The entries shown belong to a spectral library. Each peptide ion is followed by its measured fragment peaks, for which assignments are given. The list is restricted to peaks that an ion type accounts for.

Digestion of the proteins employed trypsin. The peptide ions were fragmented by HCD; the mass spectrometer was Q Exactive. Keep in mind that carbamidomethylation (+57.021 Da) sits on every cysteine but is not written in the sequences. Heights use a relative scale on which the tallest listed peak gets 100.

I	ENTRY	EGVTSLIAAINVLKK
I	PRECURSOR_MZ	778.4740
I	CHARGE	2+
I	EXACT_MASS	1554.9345
# MZ	height [%]	Annotation
129.103	60	y1-H2O
130.086	18	y1-NH3
147.113	26	y1
169.061	21	b2-H2O
173.128	15	internal VT-CO
183.114	10	internal VT-H2O
185.128	13	internal IA
187.072	50	b2
201.123	27	internal VT
228.134	13	internal IN
242.187	12	internal LK
258.145	22	a3
268.128	13	b3-H2O
275.209	16	y2
286.140	19	b3
299.173	16	internal AIN
327.204	14	internal INV
369.178	39	b4-H2O
387.186	10	b4
388.293	18	y3
398.241	11	internal AINV
456.211	12	b5-H2O
487.361	10	y4
569.293	17	b6-H2O
601.409	22	y5
714.486	23	y6
785.527	39	y7
856.561	100	y8
969.644	91	y9
1082.729	17	y10
1083.737	19	y10 isotope
1169.756	43	y11
1270.809	23	y12
Confidence in the match: 99%

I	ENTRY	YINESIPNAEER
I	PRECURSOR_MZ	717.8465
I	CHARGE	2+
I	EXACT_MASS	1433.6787
# MZ	height [%]	Annotation
136.076	66	immonium Y
158.093	1	y1-NH3
175.119	13	y1
212.103	3	internal PN
216.098	6	internal NE-CO
226.082	10	internal NE-H2O
228.135	4	internal IN
244.093	20	internal NE
249.160	60	a2
277.155	15	b2
283.141	3	internal PNA
287.135	1	y2-NH3
304.162	13	y2
313.114	24	internal NES-H2O
331.125	7	internal NES
357.176	2	internal INE
358.173	2	y6^2
391.198	9	b3
412.183	3	internal PNAE
433.206	2	y3
504.239	3	y4
520.240	2	b4
541.225	2	internal PNAEE
589.259	3	b5-H2O
601.262	2	y5-NH3
607.270	2	b5
618.286	4	y5
698.311	8	y6-NH3
715.337	100	y6
828.422	12	y7
915.453	32	y8
1026.488	2	y9-H2O
1044.495	13	y9
1140.528	1	y10-H2O
1141.515	7	y10-NH3
1158.539	40	y10
1271.617	1	y11
Confidence in the match: 99%